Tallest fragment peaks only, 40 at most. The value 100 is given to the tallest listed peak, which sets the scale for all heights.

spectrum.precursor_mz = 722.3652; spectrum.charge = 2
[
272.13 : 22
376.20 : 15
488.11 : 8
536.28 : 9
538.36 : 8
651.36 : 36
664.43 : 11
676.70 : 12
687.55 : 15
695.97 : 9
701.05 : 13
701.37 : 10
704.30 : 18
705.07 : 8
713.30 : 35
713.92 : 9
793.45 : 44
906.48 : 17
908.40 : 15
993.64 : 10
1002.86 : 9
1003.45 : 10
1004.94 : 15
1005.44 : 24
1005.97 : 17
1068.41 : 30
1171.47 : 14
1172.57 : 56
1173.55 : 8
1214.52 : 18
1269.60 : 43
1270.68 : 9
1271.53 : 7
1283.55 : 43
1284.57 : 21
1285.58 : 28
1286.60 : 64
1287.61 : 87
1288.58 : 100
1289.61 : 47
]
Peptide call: [TMTpro]-AC[Carbamidomethyl]GAELSFER - 0.99
Mods: a TMTpro tag on the N-terminus and carbamidomethylation on C2
Calculated mass: 1442.7149 Da
Share of listed intensity explained: 29%
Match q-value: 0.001
Peptide ends: one end was not made by the enzyme
Order taken from the database: G3-A4, F8-E9
Peak annotations: 793.45 (b5), 1269.60 (b9), 651.36 (y5), 713.30 (precursor-18^2), 1068.41 (y9), 906.48 (b6), 908.40 (y8), 376.20 (b1), 664.43 (b4), 993.64 (b7), 536.28 (b2), 1270.68 (b9 iso1), 538.36 (y4)

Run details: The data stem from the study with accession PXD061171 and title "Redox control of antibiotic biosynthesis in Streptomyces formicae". Origin (species): Streptomyces formicae. Experimental condition: material: whole-cell biomass; medium: SFM agar; time: 5 days growth. Proteolytic enzyme: trypsin. MS/MS on Orbitrap Eclipse, fragmentation by CID. Low-resolution MS/MS; allow 0.5 m/z on fragment masses.